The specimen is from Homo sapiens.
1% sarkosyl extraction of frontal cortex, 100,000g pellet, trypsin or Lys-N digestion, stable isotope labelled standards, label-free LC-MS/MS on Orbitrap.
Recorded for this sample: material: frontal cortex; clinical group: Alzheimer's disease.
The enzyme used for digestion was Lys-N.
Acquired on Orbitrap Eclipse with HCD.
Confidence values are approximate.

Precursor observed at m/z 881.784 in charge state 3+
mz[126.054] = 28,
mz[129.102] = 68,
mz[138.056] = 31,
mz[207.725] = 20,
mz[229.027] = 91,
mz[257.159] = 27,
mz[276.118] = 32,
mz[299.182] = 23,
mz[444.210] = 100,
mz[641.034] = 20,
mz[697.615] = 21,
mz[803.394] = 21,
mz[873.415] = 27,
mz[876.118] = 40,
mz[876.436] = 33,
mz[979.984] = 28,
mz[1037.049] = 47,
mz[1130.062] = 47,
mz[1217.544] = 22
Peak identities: 257.159 (b2); 276.118 (y2); 444.210 (y4); 873.415 (b16++); 876.118 (parent-NH3+++); 979.984 (b18++); 1130.062 (y21++)
Ranking:
- KQQPEPASELGHSLNENVLKPAQE [good]
Chemical formula: C113H183N33O40; Cleavages seen: 6 of 23; Protein match: Isoform 2 of ADP-ribosylation factor GTPase-activating protein 1 (ARFGAP1, Q8N6T3-2); Neutral mass: 2642.330 Da; Order not shown by the fragments: K1-Q2, P4-E16, N17-V18, L19-K20, P21-A22, Q23-E24